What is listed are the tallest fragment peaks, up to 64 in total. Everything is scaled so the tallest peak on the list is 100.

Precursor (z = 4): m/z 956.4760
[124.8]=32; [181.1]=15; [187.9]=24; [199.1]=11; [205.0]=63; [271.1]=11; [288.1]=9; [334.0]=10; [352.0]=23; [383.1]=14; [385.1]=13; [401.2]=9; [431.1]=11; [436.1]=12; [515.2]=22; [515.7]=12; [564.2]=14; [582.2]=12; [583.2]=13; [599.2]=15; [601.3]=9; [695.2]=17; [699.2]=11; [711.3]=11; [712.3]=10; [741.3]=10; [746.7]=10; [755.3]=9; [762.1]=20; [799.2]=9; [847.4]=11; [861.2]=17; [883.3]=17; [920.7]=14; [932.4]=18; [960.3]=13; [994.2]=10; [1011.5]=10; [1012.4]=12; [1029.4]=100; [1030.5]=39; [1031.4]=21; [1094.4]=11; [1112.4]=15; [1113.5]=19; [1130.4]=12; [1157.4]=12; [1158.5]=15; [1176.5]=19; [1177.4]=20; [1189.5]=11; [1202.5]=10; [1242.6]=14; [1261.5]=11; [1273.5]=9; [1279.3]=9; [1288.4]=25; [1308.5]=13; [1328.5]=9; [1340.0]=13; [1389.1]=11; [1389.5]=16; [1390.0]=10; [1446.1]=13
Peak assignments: y8 932.4, y9 1029.4, y10 1176.5, y20^2 1189.5, y23^2 1340.0, b2 205.0, b3 352.0, y3-H2O 385.1, y9-H2O 1011.5, y10-H2O 1158.5, b3-H2O 334.0, b4-H2O 431.1, b12-H2O 1242.6, y4-NH3 or y9^2 515.2, b26^2 or y25^2 1446.1, y9 isotope 1030.5
Possible sequences:
1. GM(+15.99)FPTIAAQIVDNAPYEKVEDVLEM(+15.99)PGLTEEQKK (confidence 90%)
Modifications: oxidation on M2 and oxidation on M25
Molecular formula: C168H268N40O57S2
Residues whose order the peaks leave open: G1-M2, P4-V11, D12-A14, P15-E24, G27-K34

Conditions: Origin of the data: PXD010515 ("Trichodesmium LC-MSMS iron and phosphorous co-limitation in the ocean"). Source species: Trichodesmium erythraeum IMS101. Experimental condition: strain: IMS101. Enzyme: trypsin. The data come from Orbitrap Fusion. Fragment m/z values are accurate only to about 0.5.